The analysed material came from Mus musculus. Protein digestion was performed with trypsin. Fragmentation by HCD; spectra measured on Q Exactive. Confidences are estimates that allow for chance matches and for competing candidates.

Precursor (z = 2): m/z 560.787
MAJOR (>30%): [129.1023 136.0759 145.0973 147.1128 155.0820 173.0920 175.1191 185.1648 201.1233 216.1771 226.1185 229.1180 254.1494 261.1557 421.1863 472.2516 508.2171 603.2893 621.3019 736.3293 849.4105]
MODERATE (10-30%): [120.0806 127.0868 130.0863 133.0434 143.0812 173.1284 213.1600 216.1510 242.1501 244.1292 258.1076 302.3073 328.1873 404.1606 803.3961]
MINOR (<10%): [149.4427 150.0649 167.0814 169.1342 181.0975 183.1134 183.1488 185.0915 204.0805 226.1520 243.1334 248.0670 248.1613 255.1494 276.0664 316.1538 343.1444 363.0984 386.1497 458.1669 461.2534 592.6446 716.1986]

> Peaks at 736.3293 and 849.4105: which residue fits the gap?
For a gap of 113.0812, the match is leucine or isoleucine (L/I), with residue mass 113.0841.

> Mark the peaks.
| m/z | ion |
|---|---|
| 147.11 | y1 |
| 261.16 | y2 |
| 421.19 | y3 |
| 508.22 | y4 |
| 621.30 | y5 |
| 736.33 | y6 |
| 849.41 | y7 |
| 173.09 | b2 |
| 129.10 | y1-H2O |
| 130.09 | y1-NH3 |
| 244.13 | y2-NH3 |
| 404.16 | y3-NH3 |
| 603.29 | y5-H2O |
| 155.08 | b2-H2O |
| 254.15 | b3-H2O |
| 145.10 | a2 |
| 173.13 | TV-CO internal |
| 183.11 | TV-H2O internal |
| 185.16 | VL-CO internal |
| 201.12 | TV internal |
| 213.16 | VL internal |
| 229.12 | LD internal |
| 328.19 | VLD internal |
| 133.04 | imm(C(cam)) |

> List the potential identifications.
ATVLDLSC[+57.0215]NK - high, 99%

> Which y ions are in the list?
y1, y2, y3, y4, y5, y6 and y7.

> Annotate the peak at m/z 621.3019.
The m/z 621.3019 peak is y5, meaning the last 5 residues (LSCNK), charge 1+.

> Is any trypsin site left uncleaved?
There are none.